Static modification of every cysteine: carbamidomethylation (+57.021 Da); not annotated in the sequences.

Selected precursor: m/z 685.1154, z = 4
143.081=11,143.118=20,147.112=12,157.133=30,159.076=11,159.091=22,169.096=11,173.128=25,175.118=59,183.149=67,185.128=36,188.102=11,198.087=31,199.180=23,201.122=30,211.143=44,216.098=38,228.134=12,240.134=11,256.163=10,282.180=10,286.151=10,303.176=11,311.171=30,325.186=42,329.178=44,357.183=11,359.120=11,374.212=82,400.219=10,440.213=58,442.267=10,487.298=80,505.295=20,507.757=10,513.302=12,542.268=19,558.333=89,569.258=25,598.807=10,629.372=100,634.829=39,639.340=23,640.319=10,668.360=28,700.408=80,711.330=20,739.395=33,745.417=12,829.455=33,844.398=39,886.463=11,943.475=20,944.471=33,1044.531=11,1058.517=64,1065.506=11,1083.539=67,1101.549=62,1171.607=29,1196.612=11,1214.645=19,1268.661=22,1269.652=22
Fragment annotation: 175.118 is y_1 +R; 303.176 is y_2 +Q; 374.212 is y_3 +A; 487.298 is y_4 +I; 558.333 is y_5 +A; 629.372 is y_6 +A; 700.408 is y_7 +A; 829.455 is y_8 +E; 944.471 is y_9 +D; 1058.517 is y_10 +N; 1171.607 is y_11 +L; 1268.661 is y_12 +P; 634.829 is y_12++; 201.122 is b_2 +LS; 844.398 is b_8; 943.475 is b_9 +V; 1101.549 is b_11 +AS; 1214.645 is b_12 +L; 286.151 is y_2-NH3; 357.183 is y_3-NH3; 1083.539 is b_11-H2O; 1196.612 is b_12-H2O; 173.128 is a_2; 143.081 is int. AA; 157.133 is int. LA-CO; 159.076 is int. AS; 169.096 is int. AP; 183.149 is int. PL-CO; 185.128 is int. LA; 188.102 is int. TN-CO; 198.087 is int. TN-H2O; 211.143 is int. PL; 216.098 is int. TN; 228.134 is int. LN; 240.134 is int. AAP; 256.163 is int. LAA; 282.180 is int. APL; 311.171 is int. LTN-H2O; 325.186 is int. PLN; 329.178 is int. LTN; 359.120 is int. NDE; 400.219 is int. LTNA; 440.213 is int. PLND; 569.258 is int. PLNDE
Ranking:
1) LSLTNAEDVASLLAAPLNDEAAAIAQR (prob. 0.99)
PTMs: none
Cleavages seen: 17 of 26
Protein: NAD-dependent epimerase/dehydratase domain-containing protein (PTTT1_LOCUS5212, A0A8J9S034)
Location: 244-270

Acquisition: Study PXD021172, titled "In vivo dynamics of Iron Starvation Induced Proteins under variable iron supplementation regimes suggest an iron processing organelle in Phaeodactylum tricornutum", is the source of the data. The sample is from Phaeodactylum tricornutum. Sample details: material: cells. Cleaved with trypsin. Source instrument: Q Exactive Plus.